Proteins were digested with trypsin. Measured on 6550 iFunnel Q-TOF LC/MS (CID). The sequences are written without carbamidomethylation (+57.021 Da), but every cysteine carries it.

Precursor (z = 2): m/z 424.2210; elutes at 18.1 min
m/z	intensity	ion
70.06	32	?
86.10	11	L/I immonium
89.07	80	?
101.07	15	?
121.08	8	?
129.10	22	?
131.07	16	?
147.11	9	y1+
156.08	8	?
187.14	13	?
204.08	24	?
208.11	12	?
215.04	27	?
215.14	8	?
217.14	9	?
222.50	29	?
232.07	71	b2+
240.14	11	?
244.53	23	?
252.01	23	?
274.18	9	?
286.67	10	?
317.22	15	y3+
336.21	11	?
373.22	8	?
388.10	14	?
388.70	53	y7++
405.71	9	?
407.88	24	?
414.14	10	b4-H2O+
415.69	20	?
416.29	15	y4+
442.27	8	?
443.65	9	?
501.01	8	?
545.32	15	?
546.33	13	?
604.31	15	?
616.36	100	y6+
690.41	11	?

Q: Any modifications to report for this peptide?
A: None to report.

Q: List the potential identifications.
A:
#1 ACAEVGIK [99%]

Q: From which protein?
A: Bifunctional protein FolD (L484_009083, W9R8B6, Morus notabilis), residues 65 to 72.

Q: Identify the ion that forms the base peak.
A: The peak at m/z 616.36 is the ion y6+, which here means the last 6 residues (AEVGIK), charge 1+.

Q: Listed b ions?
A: b2.

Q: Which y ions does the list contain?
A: y1, y3, y4, y6 and y7.